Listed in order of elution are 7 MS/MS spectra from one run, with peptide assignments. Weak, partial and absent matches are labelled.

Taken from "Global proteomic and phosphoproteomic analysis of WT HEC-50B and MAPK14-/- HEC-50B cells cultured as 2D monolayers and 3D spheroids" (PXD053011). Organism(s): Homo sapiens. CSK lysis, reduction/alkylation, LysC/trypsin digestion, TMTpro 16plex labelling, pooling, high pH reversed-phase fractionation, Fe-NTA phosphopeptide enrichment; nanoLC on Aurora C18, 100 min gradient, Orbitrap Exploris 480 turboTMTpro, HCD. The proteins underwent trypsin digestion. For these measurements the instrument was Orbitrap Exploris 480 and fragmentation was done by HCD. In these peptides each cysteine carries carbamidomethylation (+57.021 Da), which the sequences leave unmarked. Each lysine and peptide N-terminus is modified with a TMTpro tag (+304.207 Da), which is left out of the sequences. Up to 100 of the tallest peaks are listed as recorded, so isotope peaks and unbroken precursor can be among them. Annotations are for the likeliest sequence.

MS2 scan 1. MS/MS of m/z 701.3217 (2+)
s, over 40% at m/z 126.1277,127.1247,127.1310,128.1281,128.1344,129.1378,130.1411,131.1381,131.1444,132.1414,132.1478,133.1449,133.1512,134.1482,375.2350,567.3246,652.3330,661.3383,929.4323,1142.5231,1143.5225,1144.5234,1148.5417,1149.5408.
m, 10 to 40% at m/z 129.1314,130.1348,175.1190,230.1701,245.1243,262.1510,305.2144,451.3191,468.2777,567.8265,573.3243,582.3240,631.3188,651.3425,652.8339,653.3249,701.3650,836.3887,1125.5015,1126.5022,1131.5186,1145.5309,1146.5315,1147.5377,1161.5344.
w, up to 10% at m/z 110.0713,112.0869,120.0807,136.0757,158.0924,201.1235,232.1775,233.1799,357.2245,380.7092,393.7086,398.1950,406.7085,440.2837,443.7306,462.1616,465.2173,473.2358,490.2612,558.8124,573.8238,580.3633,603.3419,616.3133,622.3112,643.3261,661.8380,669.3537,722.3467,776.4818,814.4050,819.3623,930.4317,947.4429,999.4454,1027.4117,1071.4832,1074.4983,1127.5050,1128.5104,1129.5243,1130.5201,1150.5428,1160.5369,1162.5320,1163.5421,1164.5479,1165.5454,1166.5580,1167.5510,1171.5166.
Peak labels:
| m/z | ion |
|---|---|
| 175.1190 | y1+ +R |
| 262.1510 | y2+ +S |
| 375.2350 | y3+ +I |
| 490.2612 | y4+ +D |
| 653.3249 | y5+ +Y |
| 468.2777 | b1+ +Y |
| 582.3240 | b2+ +N |
| 1027.4117 | b5+ +S[Phospho]YD |
| 158.0924 | y1-NH3+ |
| 245.1243 | y2-NH3+ |
| 357.2245 | y3-H2O+ |
| 473.2358 | y4-NH3+ |
| 722.3467 | y6-H3PO4+ |
| 836.3887 | y7-H3PO4+ |
| 651.3425 | b3-H3PO4+ |
| 814.4050 | b4-H3PO4+ |
| 929.4323 | b5-H3PO4+ |
| 440.2837 | a1+ |
| 652.3330 | p-H3PO4++ |
| 112.0869 | imm(R-NH3) |
| 136.0757 | imm(Y) |
| 305.2144 | cleaved tag |
| 126.1277 | reporter |
| 127.1247 | reporter |
| 127.1310 | reporter |
| 128.1281 | reporter |
| 128.1344 | reporter |
| 129.1314 | reporter |
| 129.1378 | reporter |
| 130.1348 | reporter |
| 130.1411 | reporter |
| 131.1381 | reporter |
| 131.1444 | reporter |
| 132.1414 | reporter |
| 132.1478 | reporter |
| 133.1449 | reporter |
| 133.1512 | reporter |
| 134.1482 | reporter |
| 652.8339 | p-H3PO4++ isotope |
| 930.4317 | b5-H3PO4+ isotope |
Rank 1: YNS[Phospho]YDISR
Confidence: high

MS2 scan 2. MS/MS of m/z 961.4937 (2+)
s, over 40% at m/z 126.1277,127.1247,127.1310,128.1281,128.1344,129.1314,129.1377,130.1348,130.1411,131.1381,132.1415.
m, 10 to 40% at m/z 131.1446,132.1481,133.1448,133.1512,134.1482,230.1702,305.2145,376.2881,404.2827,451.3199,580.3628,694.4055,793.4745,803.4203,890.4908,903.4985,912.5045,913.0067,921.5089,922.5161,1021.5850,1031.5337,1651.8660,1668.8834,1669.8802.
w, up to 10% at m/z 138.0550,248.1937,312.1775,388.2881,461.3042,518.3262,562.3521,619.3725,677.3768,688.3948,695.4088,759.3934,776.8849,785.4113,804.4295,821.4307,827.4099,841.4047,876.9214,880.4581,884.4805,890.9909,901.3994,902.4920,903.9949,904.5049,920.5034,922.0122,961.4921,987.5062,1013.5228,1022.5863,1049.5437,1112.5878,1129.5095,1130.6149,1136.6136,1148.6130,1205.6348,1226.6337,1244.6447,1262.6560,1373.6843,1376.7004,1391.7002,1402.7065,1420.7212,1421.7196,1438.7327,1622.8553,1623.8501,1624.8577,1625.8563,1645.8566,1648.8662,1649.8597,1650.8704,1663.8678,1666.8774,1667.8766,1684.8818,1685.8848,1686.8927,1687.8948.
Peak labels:
| m/z | ion |
|---|---|
| 451.3199 | y1+ +K |
| 580.3628 | y2+ +E |
| 694.4055 | y3+ +N |
| 793.4745 | y4+ +V |
| 1021.5850 | y6+ +VE |
| 1136.6136 | y7+ +D |
| 404.2827 | b1+ +V |
| 461.3042 | b2+ +G |
| 518.3262 | b3+ +G |
| 619.3725 | b4+ +T |
| 901.3994 | b6+ +S[Phospho]D |
| 1129.5095 | b8+ +VE |
| 562.3521 | y2-H2O+ |
| 677.3768 | y3-NH3+ |
| 1205.6348 | y8-H3PO4+ |
| 1420.7212 | y11-H3PO4+ |
| 688.3948 | b5-H3PO4+ |
| 803.4203 | b6-H3PO4+ |
| 902.4920 | b7-H3PO4+ |
| 1031.5337 | b8-H3PO4+ |
| 1244.6447 | b10-H3PO4+ |
| 1373.6843 | b11-H3PO4+ |
| 376.2881 | a1+ |
| 912.5045 | p-H3PO4++ |
| 961.4921 | p++ |
| 305.2145 | cleaved tag |
| 126.1277 | reporter |
| 127.1247 | reporter |
| 127.1310 | reporter |
| 128.1281 | reporter |
| 128.1344 | reporter |
| 129.1314 | reporter |
| 129.1377 | reporter |
| 130.1348 | reporter |
| 130.1411 | reporter |
| 131.1381 | reporter |
| 131.1446 | reporter |
| 132.1415 | reporter |
| 132.1481 | reporter |
| 133.1448 | reporter |
| 133.1512 | reporter |
| 134.1482 | reporter |
| 695.4088 | y3+ isotope |
| 804.4295 | b6-H3PO4+ isotope |
| 913.0067 | p-H3PO4++ isotope |
| 1022.5863 | y6+ isotope |
| 1421.7196 | y11-H3PO4+ isotope |
Rank 1: VGGTS[Phospho]DVEVNEK
Confidence: high

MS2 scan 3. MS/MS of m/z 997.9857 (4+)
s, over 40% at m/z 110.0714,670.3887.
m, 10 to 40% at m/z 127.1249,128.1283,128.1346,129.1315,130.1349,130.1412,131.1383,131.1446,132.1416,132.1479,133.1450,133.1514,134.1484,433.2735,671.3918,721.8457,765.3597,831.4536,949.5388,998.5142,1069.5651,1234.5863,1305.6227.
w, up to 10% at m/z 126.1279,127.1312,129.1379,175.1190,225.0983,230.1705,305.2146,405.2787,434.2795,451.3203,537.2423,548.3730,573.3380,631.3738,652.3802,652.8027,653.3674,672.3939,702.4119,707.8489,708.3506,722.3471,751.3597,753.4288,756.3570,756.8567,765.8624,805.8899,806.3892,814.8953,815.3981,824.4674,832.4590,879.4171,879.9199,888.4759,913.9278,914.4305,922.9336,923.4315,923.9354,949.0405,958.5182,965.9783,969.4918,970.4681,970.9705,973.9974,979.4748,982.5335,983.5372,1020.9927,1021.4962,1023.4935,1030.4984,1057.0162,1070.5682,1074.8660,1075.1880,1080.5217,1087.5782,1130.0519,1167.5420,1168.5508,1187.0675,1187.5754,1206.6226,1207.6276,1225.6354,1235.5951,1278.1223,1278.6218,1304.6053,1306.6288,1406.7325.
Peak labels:
| m/z | ion |
|---|---|
| 175.1190 | y1+ +R |
| 573.3380 | y5+ |
| 670.3887 | y6+ +P |
| 1023.4935 | y9+ +TAT[Phospho] |
| 1167.5420 | y11+ +SG |
| 1304.6053 | y12+ +H |
| 652.8027 | y12++ |
| 965.9783 | y18++ |
| 433.2735 | b1+ +Q |
| 631.3738 | b3+ +PT |
| 702.4119 | b4+ +A |
| 831.4536 | b5+ +E |
| 888.4759 | b6+ +G |
| 1234.5863 | b10+ |
| 1305.6227 | b11+ +A |
| 721.8457 | b12++ +H |
| 765.3597 | b13++ +S |
| 814.8953 | b14++ +V |
| 879.4171 | b15++ +E |
| 922.9336 | b16++ +S |
| 979.4748 | b17++ +L |
| 652.3802 | y6-H2O+ |
| 653.3674 | y6-NH3+ |
| 753.4288 | y7-H3PO4+ |
| 824.4674 | y8-H3PO4+ |
| 982.5335 | y10-H3PO4+ |
| 1069.5651 | y11-H3PO4+ |
| 1206.6226 | y12-H3PO4+ |
| 1406.7325 | y14-H3PO4+ |
| 756.3570 | b13-H2O++ |
| 805.8899 | b14-H2O++ |
| 913.9278 | b16-H2O++ |
| 1020.9927 | b18-H2O++ |
| 405.2787 | a1+ |
| 225.0983 | int HS |
| 110.0714 | imm(H) |
| 305.2146 | cleaved tag |
| 126.1279 | reporter |
| 127.1249 | reporter |
| 127.1312 | reporter |
| 128.1283 | reporter |
| 128.1346 | reporter |
| 129.1315 | reporter |
| 129.1379 | reporter |
| 130.1349 | reporter |
| 130.1412 | reporter |
| 131.1383 | reporter |
| 131.1446 | reporter |
| 132.1416 | reporter |
| 132.1479 | reporter |
| 133.1450 | reporter |
| 133.1514 | reporter |
| 134.1484 | reporter |
| 434.2795 | b1+ isotope |
| 671.3918 | y6+ isotope |
| 672.3939 | y6+ 2nd isotope |
| 722.3471 | b12++ isotope |
| 756.8567 | b13-H2O++ isotope |
| 765.8624 | b13++ isotope |
| 806.3892 | b14-H2O++ isotope |
| 815.3981 | b14++ isotope |
| 832.4590 | b5+ isotope |
| 879.9199 | b15++ isotope |
| 914.4305 | b16-H2O++ isotope |
| 923.4315 | b16++ isotope |
| 923.9354 | b16++ 2nd isotope |
| 983.5372 | y10-H3PO4+ isotope |
| 1021.4962 | b18-H2O++ isotope |
| 1070.5682 | y11-H3PO4+ isotope |
| 1168.5508 | y11+ isotope |
| 1207.6276 | y12-H3PO4+ isotope |
| 1235.5951 | b10+ isotope |
| 1306.6288 | b11+ isotope |
Rank 1: QPTAEGSGSDAHSVESLTAQNLSLHSGTAT[Phospho]PPLTSR
Confidence: high

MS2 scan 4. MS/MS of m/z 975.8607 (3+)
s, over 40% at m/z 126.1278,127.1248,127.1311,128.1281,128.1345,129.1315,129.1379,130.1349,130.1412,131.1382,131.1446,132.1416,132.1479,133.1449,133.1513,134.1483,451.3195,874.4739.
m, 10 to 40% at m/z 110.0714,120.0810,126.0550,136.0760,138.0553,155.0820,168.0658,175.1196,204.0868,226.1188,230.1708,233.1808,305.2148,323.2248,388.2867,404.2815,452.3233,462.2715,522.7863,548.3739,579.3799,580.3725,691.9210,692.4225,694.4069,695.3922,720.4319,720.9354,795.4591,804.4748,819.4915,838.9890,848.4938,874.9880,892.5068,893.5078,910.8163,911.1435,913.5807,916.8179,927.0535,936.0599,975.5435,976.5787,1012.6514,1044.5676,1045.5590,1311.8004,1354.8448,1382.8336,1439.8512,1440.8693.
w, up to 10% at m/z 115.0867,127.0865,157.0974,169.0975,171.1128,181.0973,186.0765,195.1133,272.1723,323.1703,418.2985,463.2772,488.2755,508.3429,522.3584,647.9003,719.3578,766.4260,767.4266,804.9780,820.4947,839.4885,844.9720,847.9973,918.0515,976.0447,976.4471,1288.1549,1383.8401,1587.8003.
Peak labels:
| m/z | ion |
|---|---|
| 451.3195 | y1+ +K |
| 522.3584 | y2+ +A |
| 579.3799 | y3+ +G |
| 694.4069 | y4+ +D |
| 795.4591 | y5+ +T |
| 892.5068 | y6+ +P |
| 418.2985 | b1+ +I |
| 913.5807 | b5+ |
| 1012.6514 | b6+ +V |
| 1311.8004 | b9+ +PTT |
| 1382.8336 | b10+ +A |
| 691.9210 | b10++ |
| 1439.8512 | b11+ +G |
| 720.4319 | b11++ |
| 804.4748 | b13++ +PA |
| 847.9973 | b14++ +S |
| 488.2755 | y7-H3PO4++ |
| 838.9890 | b14-H2O++ |
| 874.9880 | b15-NH3++ |
| 1354.8448 | a10+ |
| 226.1188 | int AGP |
| 305.2148 | cleaved tag |
| 126.1278 | reporter |
| 127.1248 | reporter |
| 127.1311 | reporter |
| 128.1281 | reporter |
| 128.1345 | reporter |
| 129.1315 | reporter |
| 129.1379 | reporter |
| 130.1349 | reporter |
| 130.1412 | reporter |
| 131.1382 | reporter |
| 131.1446 | reporter |
| 132.1416 | reporter |
| 132.1479 | reporter |
| 133.1449 | reporter |
| 133.1513 | reporter |
| 134.1483 | reporter |
| 452.3233 | y1+ isotope |
| 692.4225 | b10++ isotope |
| 720.9354 | b11++ isotope |
| 804.9780 | b13++ isotope |
| 839.4885 | b14-H2O++ isotope |
| 848.4938 | b14++ isotope |
| 893.5078 | y6+ isotope |
| 1383.8401 | b10+ isotope |
Rank 1: IRPLEVPTTAGPASAST[Phospho]PTDGAK
Confidence: fairly high
Other possibilities: IRPLEVPTTAGPASAS[Phospho]TPTDGAK [very low]
Too few site-determining ions to place the modification firmly.

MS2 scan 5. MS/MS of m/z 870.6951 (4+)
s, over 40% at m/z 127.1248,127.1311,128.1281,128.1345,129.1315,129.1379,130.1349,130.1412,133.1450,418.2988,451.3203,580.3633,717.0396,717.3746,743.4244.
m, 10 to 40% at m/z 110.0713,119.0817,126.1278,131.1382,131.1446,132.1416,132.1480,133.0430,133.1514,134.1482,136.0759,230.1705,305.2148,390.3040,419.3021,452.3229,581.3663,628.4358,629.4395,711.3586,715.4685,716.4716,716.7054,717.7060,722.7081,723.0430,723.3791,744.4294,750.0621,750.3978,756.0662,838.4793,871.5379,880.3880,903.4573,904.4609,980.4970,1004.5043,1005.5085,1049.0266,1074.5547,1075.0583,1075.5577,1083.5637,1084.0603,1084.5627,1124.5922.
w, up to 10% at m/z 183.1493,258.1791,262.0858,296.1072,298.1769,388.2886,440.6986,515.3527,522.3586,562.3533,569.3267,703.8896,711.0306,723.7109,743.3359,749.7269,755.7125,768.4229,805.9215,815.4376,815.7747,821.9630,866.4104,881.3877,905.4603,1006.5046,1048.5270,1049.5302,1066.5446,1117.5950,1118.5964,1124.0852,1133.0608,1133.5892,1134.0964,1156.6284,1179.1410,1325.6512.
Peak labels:
| m/z | ion |
|---|---|
| 451.3203 | y1+ +K |
| 580.3633 | y2+ +E |
| 743.4244 | y3+ +Y |
| 903.4573 | y4+ +C |
| 1004.5043 | y5+ +T |
| 1117.5950 | y6+ +I |
| 1048.5270 | y14++ |
| 418.2988 | b1+ +L |
| 515.3527 | b2+ +P |
| 628.4358 | b3+ +I |
| 715.4685 | b4+ +S |
| 562.3533 | y2-H2O+ |
| 1083.5637 | b17-H3PO4++ |
| 390.3040 | a1+ |
| 262.0858 | int TC |
| 298.1769 | int PIS |
| 110.0713 | imm(H) |
| 133.0430 | imm(C(cam)) |
| 136.0759 | imm(Y) |
| 305.2148 | cleaved tag |
| 126.1278 | reporter |
| 127.1248 | reporter |
| 127.1311 | reporter |
| 128.1281 | reporter |
| 128.1345 | reporter |
| 129.1315 | reporter |
| 129.1379 | reporter |
| 130.1349 | reporter |
| 130.1412 | reporter |
| 131.1382 | reporter |
| 131.1446 | reporter |
| 132.1416 | reporter |
| 132.1480 | reporter |
| 133.1450 | reporter |
| 133.1514 | reporter |
| 134.1482 | reporter |
| 419.3021 | b1+ isotope |
| 452.3229 | y1+ isotope |
| 581.3663 | y2+ isotope |
| 629.4395 | b3+ isotope |
| 716.4716 | b4+ isotope |
| 744.4294 | y3+ isotope |
| 904.4609 | y4+ isotope |
| 905.4603 | y4+ 2nd isotope |
| 1005.5085 | y5+ isotope |
| 1006.5046 | y5+ 2nd isotope |
| 1049.0266 | y14++ isotope |
| 1049.5302 | y14++ 2nd isotope |
| 1084.0603 | b17-H3PO4++ isotope |
| 1084.5627 | b17-H3PO4++ 2nd isotope |
| 1118.5964 | y6+ isotope |
Rank 1: LPISS[Phospho]STSNLHVDREQDVITCYEK
Confidence: very low
Other possibilities: LPISSS[Phospho]TSNLHVDREQDVITCYEK [very low]; LPISSSTS[Phospho]NLHVDREQDVITCYEK [very low]; LPISSST[Phospho]SNLHVDREQDVITCYEK [very low]
Too few site-determining ions to place the modification firmly.

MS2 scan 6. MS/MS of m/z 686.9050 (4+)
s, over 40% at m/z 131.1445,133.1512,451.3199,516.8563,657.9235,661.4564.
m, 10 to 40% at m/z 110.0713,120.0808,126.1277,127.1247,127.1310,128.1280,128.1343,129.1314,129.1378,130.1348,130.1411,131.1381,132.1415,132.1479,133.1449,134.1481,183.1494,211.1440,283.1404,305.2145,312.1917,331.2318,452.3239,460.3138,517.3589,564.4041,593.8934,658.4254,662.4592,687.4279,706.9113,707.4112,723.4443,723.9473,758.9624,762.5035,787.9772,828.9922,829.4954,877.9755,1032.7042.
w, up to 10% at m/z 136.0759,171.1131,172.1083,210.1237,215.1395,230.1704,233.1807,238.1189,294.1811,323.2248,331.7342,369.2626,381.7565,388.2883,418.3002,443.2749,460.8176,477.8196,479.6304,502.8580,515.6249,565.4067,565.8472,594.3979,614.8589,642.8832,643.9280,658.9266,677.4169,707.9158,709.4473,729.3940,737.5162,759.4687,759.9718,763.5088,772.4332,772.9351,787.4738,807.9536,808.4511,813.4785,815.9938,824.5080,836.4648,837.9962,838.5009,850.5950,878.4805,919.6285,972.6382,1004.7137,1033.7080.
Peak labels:
| m/z | ion |
|---|---|
| 451.3199 | y1+ +K |
| 564.4041 | y2+ +L |
| 661.4564 | y3+ +P |
| 331.2318 | y3++ |
| 762.5035 | y4+ +T |
| 381.7565 | y4++ |
| 972.6382 | y6+ +PI |
| 737.5162 | b1+ +K |
| 369.2626 | b1++ |
| 850.5950 | b2+ +I |
| 565.8472 | b4++ +S[Phospho]L |
| 642.8832 | b6++ +PG |
| 706.9113 | b7++ +Q |
| 772.4332 | b8++ +M |
| 807.9536 | b9++ +A |
| 836.4648 | b10++ +G |
| 477.8196 | y6-H2O++ |
| 919.6285 | b3-H3PO4+ |
| 460.3138 | b3-H3PO4++ |
| 1032.7042 | b4-H3PO4+ |
| 516.8563 | b4-H3PO4++ |
| 593.8934 | b6-H3PO4++ |
| 657.9235 | b7-H3PO4++ |
| 723.4443 | b8-H3PO4++ |
| 758.9624 | b9-H3PO4++ |
| 787.4738 | b10-H3PO4++ |
| 837.9962 | b11-H3PO4++ |
| 877.9755 | b11-H2O++ |
| 183.1494 | int LP-CO |
| 211.1440 | int LP |
| 215.1395 | int IT |
| 283.1404 | int PGQ |
| 294.1811 | int TPI-H2O |
| 312.1917 | int TPI |
| 305.2145 | cleaved tag |
| 126.1277 | reporter |
| 127.1247 | reporter |
| 127.1310 | reporter |
| 128.1280 | reporter |
| 128.1343 | reporter |
| 129.1314 | reporter |
| 129.1378 | reporter |
| 130.1348 | reporter |
| 130.1411 | reporter |
| 131.1381 | reporter |
| 131.1445 | reporter |
| 132.1415 | reporter |
| 132.1479 | reporter |
| 133.1449 | reporter |
| 133.1512 | reporter |
| 134.1481 | reporter |
| 331.7342 | y3++ isotope |
| 452.3239 | y1+ isotope |
| 460.8176 | b3-H3PO4++ isotope |
| 517.3589 | b4-H3PO4++ isotope |
| 565.4067 | y2+ isotope |
| 594.3979 | b6-H3PO4++ isotope |
| 658.4254 | b7-H3PO4++ isotope |
| 658.9266 | b7-H3PO4++ 2nd isotope |
| 662.4592 | y3+ isotope |
| 707.4112 | b7++ isotope |
| 707.9158 | b7++ 2nd isotope |
| 723.9473 | b8-H3PO4++ isotope |
| 759.4687 | b9-H3PO4++ isotope |
| 759.9718 | b9-H3PO4++ 2nd isotope |
| 763.5088 | y4+ isotope |
| 772.9351 | b8++ isotope |
| 787.9772 | b10-H3PO4++ isotope |
| 808.4511 | b9++ isotope |
| 838.5009 | b11-H3PO4++ isotope |
| 878.4805 | b11-H2O++ isotope |
| 1033.7080 | b4-H3PO4+ isotope |
Rank 1: KIS[Phospho]LPGQMAGTPITPLK
Confidence: high

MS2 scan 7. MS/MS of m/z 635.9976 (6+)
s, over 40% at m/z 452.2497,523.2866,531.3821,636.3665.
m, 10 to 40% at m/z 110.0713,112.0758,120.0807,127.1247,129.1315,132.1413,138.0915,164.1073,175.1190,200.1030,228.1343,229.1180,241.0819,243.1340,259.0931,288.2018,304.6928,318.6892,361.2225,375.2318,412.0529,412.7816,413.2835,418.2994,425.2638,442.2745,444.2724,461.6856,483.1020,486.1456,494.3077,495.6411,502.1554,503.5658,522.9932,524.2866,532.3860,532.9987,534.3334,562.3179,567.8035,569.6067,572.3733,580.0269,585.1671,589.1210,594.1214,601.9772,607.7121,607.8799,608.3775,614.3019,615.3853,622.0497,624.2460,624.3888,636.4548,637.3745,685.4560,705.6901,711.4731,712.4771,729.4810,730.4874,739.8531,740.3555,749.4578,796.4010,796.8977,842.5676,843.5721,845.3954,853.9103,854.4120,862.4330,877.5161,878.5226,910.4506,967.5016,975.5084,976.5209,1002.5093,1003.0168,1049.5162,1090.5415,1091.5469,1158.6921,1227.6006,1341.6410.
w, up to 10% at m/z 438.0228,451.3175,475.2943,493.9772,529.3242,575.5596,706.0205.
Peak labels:
| m/z | ion |
|---|---|
| 175.1190 | y1+ +R |
| 288.2018 | y2+ +L |
| 425.2638 | y3+ +H |
| 562.3179 | y4+ +H |
| 862.4330 | y7+ +GEN |
| 975.5084 | y8+ +L |
| 1090.5415 | y9+ +D |
| 1227.6006 | y10+ +H |
| 614.3019 | y10++ |
| 1341.6410 | y11+ +N |
| 739.8531 | y12++ +H |
| 796.4010 | y13++ +L |
| 853.9103 | y14++ +D |
| 569.6067 | y14+++ |
| 910.4506 | y15++ +I |
| 1002.5093 | y17++ +AL |
| 452.2497 | b1+ +M[Oxidation] |
| 523.2866 | b2+ +A |
| 749.4578 | b4+ +LI |
| 877.5161 | b5+ +Q |
| 845.3954 | y7-NH3+ |
| 572.3733 | b3-CH4SO+ |
| 685.4560 | b4-CH4SO+ |
| 110.0713 | imm(H) |
| 127.1247 | reporter |
| 129.1315 | reporter |
| 132.1413 | reporter |
| 524.2866 | b2+ isotope |
| 740.3555 | y12++ isotope |
| 796.8977 | y13++ isotope |
| 854.4120 | y14++ isotope |
| 878.5226 | b5+ isotope |
| 1003.0168 | y17++ isotope |
| 1091.5469 | y9+ isotope |
Rank 1: M[Oxidation]ALIQMGSVEEAVQALIDLHNHDLGENHHLR
Confidence: high